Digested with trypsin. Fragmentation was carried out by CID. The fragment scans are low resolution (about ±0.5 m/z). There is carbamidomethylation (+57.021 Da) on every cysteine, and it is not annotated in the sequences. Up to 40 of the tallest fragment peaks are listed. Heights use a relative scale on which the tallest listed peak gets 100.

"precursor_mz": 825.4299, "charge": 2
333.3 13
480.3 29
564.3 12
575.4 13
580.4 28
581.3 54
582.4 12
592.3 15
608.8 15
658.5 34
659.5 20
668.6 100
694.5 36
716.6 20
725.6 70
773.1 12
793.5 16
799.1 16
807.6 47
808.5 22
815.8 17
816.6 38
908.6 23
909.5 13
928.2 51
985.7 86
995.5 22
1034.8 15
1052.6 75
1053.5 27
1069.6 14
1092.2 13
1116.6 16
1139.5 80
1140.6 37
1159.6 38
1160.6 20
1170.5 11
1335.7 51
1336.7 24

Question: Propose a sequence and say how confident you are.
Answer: LSNPVSGSDVLTFGTR
Assignment confidence: 99%

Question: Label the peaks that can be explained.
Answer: 333.3 (y3); 480.3 (y4); 564.3 (y5-NH3); 580.4 (b6-H2O); 581.3 (y5); 582.4 (y5 13C); 668.6 (y13++); 694.5 (y6); 716.6 (y14-H2O++); 725.6 (y14++); 793.5 (y7); 816.6 (prec-H2O++); 908.6 (y8); 909.5 (y8 13C); 995.5 (y9); 1052.6 (y10); 1053.5 (y10 13C); 1069.6 (b11); 1139.5 (y11); 1140.6 (y11 13C); 1170.5 (b12); 1335.7 (y13); 1336.7 (y13 13C)

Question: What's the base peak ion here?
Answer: The ion y13++ gives the peak at m/z 668.6; it corresponds to the last 13 residues (PVSGSDVLTFGTR), charge 2+.